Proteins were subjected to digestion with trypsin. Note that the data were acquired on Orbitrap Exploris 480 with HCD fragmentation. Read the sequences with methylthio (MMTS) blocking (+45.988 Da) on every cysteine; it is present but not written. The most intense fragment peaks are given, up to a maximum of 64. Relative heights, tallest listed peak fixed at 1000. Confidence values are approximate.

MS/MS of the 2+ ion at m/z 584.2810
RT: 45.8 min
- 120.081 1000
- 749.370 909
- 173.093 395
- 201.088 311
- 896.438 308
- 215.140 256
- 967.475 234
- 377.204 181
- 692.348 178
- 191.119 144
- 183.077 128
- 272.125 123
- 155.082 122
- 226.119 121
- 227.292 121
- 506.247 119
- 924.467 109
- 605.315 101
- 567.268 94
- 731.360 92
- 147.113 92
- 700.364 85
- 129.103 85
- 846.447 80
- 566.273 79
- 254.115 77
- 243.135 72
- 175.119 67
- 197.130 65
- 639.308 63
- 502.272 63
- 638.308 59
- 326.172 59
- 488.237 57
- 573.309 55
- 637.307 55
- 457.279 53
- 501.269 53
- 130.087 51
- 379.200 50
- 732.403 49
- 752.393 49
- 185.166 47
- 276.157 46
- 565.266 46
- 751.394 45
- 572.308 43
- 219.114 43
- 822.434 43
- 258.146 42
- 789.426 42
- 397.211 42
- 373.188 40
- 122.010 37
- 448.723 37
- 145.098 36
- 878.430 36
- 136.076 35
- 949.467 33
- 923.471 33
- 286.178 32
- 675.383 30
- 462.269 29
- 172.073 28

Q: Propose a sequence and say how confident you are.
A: EAAFGSVETEK - confident

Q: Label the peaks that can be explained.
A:
| m/z | ion |
|---|---|
| 120.081 | immonium F |
| 129.103 | y1-H2O |
| 130.087 | y1-NH3 |
| 147.113 | y1 |
| 173.093 | a2 |
| 183.077 | b2-H2O |
| 191.119 | internal AF-CO |
| 201.088 | b2 |
| 219.114 | internal AF |
| 254.115 | b3-H2O |
| 258.146 | y2-H2O |
| 272.125 | b3 |
| 276.157 | y2 |
| 377.204 | y3 |
| 448.723 | y8^2+ |
| 488.237 | y4-H2O |
| 506.247 | y4 |
| 605.315 | y5 |
| 692.348 | y6 |
| 731.360 | y7-H2O |
| 749.370 | y7 |
| 878.430 | y8-H2O |
| 896.438 | y8 |
| 949.467 | y9-H2O |
| 967.475 | y9 |

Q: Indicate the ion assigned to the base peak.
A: m/z 120.081 is identified as immonium F, representing the immonium ion of phenylalanine.

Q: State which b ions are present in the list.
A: b2 and b3.